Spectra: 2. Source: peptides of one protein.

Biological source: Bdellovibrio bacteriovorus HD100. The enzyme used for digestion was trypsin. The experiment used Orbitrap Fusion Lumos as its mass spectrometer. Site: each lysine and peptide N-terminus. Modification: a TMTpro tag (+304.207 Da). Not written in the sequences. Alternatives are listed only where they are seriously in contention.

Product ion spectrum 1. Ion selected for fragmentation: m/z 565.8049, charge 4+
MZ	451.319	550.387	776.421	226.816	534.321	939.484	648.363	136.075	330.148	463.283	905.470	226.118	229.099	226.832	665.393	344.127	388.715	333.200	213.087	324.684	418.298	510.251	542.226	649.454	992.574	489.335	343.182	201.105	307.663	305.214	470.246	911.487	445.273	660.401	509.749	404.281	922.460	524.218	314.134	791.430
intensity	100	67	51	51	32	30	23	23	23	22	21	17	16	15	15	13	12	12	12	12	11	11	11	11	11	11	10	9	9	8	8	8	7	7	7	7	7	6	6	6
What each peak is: Imm-Y 136.075 | PM-CO internal 201.105 | PD internal 213.087 | PM internal 229.099 | whole tag 305.214 | TPD internal 314.134 | PMT internal 330.148 | PDM internal 344.127 | b2-H2O 445.273 | y1 451.319 | b2 463.283 | b3 534.321 | PMTPD internal 542.226 | y2 550.387 | b4 648.363 | y3 649.454 | b5 776.421 | a6 911.487 | b6-NH3 922.460 | b6 939.484 | y6 992.574
Matches:
1. GTANQYPMTPDMVVK (99%)

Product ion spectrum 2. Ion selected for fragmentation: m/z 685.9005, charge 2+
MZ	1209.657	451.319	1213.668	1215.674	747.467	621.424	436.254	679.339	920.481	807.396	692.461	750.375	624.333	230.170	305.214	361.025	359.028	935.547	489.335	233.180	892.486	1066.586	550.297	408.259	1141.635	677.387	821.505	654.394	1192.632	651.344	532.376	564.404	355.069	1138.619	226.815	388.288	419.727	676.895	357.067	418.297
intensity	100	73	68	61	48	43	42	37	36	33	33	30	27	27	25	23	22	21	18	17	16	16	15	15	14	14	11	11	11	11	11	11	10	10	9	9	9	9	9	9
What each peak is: whole tag 305.214 | a1 408.259 | b1 436.254 | y1 451.319 | b2 550.297 | y2 564.404 | y3 621.424 | a3 651.344 | p-H2O++ 676.895 | p-NH3++ 677.387 | b3 679.339 | y4 692.461 | b4 750.375 | b5 807.396 | y5 821.505 | a6 892.486 | b6 920.481 | y6 935.547
Matches:
1. MNEAGIK (99%)

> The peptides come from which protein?
Phosphoglucosamine mutase (glmM, Q6MLS4).

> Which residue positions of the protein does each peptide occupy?
GTANQYPMTPDMVVK (15-29), MNEAGIK (305-311).

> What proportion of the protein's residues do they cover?
22 of 457 residues; coverage 5%.